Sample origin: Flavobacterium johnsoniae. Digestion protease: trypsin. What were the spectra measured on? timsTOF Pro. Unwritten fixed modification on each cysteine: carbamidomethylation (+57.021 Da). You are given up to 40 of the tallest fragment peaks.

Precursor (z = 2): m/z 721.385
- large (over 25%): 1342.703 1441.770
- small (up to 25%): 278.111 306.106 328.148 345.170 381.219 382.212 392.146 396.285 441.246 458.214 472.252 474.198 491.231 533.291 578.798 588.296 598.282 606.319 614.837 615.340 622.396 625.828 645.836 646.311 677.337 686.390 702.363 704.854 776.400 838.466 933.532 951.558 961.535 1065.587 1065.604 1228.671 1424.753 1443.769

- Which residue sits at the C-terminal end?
  Lysine (K).

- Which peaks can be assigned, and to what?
  y3+ +YAK at 381.219, y5+ +KI at 622.396, y7+ +TD at 838.466, y8+ +I at 951.558, y9+ +N at 1065.587, y9++ at 533.291, y10+ +Y at 1228.671, y10++ at 614.837, y11+ +N at 1342.703, b4+ at 491.231, y8-H2O+ at 933.532, y10-NH3++ at 606.319, b4-NH3+ at 474.198, parent+ at 1441.770

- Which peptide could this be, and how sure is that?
  - VNYNITDKIYAK [99%]

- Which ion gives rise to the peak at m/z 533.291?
  m/z 533.291 corresponds to y9++, i.e. the last 9 residues (NITDKIYAK), charge 2+.

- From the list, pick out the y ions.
  y3, y5, y7, y8, y9, y10 and y11.

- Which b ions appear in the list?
  b4.